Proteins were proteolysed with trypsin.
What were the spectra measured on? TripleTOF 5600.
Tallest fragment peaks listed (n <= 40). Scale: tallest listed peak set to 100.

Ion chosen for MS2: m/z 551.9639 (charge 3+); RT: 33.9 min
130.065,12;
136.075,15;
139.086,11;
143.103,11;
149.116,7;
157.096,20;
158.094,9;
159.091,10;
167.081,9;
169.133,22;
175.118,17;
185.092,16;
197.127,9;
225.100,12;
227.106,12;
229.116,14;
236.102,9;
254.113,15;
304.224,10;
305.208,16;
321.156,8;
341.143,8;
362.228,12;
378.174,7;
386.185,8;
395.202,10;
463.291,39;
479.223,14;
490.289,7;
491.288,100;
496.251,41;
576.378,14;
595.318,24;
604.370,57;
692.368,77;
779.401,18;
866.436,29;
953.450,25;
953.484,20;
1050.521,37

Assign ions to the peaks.
491.288 [b1], 692.368 [y6], 604.370 [b2], 496.251 [y4], 463.291 [a1], 1050.521 [y10], 866.436 [y8], 595.318 [y5], 169.133 [internal PV-CO], 157.096 [internal PS-CO], 779.401 [y7], 175.118 [y1], 185.092 [internal PS], 136.075 [immonium Y], 479.223 [y4-NH3], 576.378 [a2], 395.202 [y3], 159.091 [immonium W], 197.127 [internal PV], 167.081 [internal PS-H2O], 158.094 [y1-NH3], 321.156 [y2-NH3], 378.174 [y3-NH3]

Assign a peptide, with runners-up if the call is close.
(itraq8)-WLPSSSPVTGYR
Confidence: confident
Also possible: -

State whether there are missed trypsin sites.
None present.

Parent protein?
Fibronectin (FN1, A0ABI7ZUC0), residues 1653 to 1664.

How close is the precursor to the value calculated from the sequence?
The deviation from the calculated m/z of 551.9682 is -7.9 ppm.